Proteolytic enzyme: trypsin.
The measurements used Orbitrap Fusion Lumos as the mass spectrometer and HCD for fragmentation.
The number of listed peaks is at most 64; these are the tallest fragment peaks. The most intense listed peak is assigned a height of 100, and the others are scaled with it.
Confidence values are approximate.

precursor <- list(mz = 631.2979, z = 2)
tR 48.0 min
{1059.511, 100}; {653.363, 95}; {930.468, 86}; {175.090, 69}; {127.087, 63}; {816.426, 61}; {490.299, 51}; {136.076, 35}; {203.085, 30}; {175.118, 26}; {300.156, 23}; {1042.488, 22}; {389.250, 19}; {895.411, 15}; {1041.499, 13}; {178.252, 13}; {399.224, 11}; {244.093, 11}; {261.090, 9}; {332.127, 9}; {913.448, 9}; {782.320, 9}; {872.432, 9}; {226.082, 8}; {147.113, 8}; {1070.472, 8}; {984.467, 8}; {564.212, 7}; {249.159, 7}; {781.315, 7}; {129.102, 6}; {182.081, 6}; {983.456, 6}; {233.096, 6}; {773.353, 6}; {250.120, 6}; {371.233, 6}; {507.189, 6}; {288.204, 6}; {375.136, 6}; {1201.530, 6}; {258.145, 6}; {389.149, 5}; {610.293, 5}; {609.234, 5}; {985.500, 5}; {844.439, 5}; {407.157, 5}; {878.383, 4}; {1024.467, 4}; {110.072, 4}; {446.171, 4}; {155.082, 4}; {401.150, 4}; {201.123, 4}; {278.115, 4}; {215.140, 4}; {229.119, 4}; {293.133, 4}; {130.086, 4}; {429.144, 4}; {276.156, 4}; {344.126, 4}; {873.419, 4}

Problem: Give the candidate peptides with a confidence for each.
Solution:
1. AMENYYTTIR | 99%

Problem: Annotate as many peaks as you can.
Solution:
imm(Y): 136.076
a2: 175.090
y1: 175.118
b2: 203.085
internal TI: 215.140
internal EN-H2O: 226.082
internal ME-CO: 233.096
internal EN: 244.093
internal NY-CO: 250.120
internal ME: 261.090
internal NY: 278.115
y2: 288.204
b3: 332.127
internal MEN: 375.136
internal ENY-H2O: 389.149
y3: 389.250
internal ENY: 407.157
b4-NH3: 429.144
b4: 446.171
y4: 490.299
b5: 609.234
y5: 653.363
y6: 816.426
y7-NH3: 913.448
y7: 930.468
y8-H2O: 1041.499
y8-NH3: 1042.488
y8: 1059.511

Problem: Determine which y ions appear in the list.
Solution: y1, y2, y3, y4, y5, y6, y7 and y8.

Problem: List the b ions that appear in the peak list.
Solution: b2, b3, b4 and b5.